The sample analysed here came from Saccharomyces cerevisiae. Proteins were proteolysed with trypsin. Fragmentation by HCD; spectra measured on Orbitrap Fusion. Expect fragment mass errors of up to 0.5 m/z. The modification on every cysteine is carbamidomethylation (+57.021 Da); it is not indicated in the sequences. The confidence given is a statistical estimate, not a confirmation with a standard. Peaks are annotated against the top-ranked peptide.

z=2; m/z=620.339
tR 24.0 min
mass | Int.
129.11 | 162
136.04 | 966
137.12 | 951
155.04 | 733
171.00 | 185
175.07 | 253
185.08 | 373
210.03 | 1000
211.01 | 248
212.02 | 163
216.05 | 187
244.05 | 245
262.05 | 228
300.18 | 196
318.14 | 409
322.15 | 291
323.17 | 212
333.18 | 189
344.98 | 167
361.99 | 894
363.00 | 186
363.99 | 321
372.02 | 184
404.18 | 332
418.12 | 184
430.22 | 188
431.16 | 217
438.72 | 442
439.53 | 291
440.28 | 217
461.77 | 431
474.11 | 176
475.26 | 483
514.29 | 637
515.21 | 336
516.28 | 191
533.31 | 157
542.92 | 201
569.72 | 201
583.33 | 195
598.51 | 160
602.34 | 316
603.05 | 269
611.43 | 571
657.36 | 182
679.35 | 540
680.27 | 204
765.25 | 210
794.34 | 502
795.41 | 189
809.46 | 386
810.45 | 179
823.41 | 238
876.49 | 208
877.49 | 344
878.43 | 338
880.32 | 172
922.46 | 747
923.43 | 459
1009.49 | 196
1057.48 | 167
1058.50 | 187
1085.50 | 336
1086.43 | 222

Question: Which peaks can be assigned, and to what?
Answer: 155.04 (y1), 318.14 (y2), 431.16 (y3), 657.36 (y5), 823.41 (y6), 922.46 (y7), 569.72 (y9 2+), 583.33 (b5), 809.46 (b7), 1085.50 (b9), 300.18 (y2-H2O), 171.00 (b2-H2O), 1057.48 (a9), 461.77 (y7 2+ or b8 2+), 611.43 (prec-H2O 2+), 136.04 (imm(Y)), 810.45 (b7 M+1), 923.43 (y7 M+1), 1086.43 (b9 M+1)

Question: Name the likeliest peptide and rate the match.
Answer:
1. TSEVR(+10)PELYK(+8) (99%)

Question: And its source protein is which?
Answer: DNA replication licensing factor MCM6 (MCM6, P53091), residues 297 to 306.

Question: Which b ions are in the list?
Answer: b5, b7 and b9.

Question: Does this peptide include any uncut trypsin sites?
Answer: No missed sites.